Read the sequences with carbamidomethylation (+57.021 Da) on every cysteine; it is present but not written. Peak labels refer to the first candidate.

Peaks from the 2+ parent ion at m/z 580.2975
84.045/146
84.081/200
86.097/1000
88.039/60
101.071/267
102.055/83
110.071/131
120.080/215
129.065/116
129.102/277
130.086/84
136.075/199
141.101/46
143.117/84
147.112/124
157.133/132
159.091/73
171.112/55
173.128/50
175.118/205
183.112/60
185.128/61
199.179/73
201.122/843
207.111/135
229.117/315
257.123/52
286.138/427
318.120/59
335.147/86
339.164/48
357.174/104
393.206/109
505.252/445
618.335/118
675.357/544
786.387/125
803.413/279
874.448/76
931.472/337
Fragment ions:
- y1, 175.12
- y2, 335.15
- y4, 505.25
- y5, 618.34
- y6, 675.36
- y7, 803.41
- y8, 874.45
- y9, 931.47
- b2, 229.12
- b3, 286.14
- b4, 357.17
- y2-NH3, 318.12
- y7-NH3, 786.39
- b4-H2O, 339.16
- a1, 88.04
- a2, 201.12
- int. GA, 129.07
- int. LG-CO, 143.12
- int. LG, 171.11
- int. GAQ, 257.12
- immonium Q-NH3, 84.05
- immonium L/I, 86.10
- immonium Q, 101.07
Hits:
  DLGAQGIGLCR, 99%
Theoretical neutral mass: 1158.5815 Da; Mass error: -0.9 ppm; Intensity explained: 74%; Bond coverage: 8 of 10; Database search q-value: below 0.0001; Organism: Phaeodactylum tricornutum; Residues the ladder does not order: D1-L2, G8-L9

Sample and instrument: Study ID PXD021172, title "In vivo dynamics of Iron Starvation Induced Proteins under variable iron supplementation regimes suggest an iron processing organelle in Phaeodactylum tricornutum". The analysed material came from Phaeodactylum tricornutum. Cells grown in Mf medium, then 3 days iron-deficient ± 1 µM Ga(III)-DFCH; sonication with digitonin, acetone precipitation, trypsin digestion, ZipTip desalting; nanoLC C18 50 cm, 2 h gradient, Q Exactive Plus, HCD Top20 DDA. Sample conditions: material: cells. The digesting enzyme was trypsin. Mass spectrometer: Q Exactive Plus.